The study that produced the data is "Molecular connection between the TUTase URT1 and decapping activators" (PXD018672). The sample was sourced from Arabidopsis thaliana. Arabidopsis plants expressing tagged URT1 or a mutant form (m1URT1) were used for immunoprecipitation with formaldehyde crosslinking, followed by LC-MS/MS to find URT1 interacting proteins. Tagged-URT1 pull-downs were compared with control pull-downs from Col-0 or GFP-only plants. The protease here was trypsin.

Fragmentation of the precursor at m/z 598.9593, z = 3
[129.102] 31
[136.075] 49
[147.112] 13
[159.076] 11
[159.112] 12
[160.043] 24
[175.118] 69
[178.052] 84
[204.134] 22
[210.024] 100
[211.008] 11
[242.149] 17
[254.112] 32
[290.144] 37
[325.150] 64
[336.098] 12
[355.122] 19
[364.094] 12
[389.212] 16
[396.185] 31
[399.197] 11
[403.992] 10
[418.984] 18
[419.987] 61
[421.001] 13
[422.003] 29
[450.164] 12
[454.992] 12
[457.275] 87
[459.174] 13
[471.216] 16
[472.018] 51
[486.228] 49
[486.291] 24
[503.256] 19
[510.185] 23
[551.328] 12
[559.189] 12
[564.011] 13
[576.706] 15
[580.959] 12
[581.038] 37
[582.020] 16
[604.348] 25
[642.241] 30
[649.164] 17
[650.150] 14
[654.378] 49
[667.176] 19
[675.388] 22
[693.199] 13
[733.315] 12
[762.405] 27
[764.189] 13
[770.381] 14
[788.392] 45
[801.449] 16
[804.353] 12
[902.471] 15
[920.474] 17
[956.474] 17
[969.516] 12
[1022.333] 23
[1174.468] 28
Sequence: QNEFVDAAGTSAFPGVGK
Chance of being right: 99%
Molecular formula: C79H119N21O27; Calculated mass: 1793.8584 Da; Mass error: -1.3 ppm; Explained intensity: 18%; Bond coverage: 9 of 17; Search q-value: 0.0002
Ions assigned:
129.102: y1-H2O
147.112: y1
204.134: y2
355.122: b3-NH3
457.275: y5
604.348: y6
675.388: y7
733.315: b6
762.405: y8
804.353: b7
902.471: y10-H2O
920.474: y10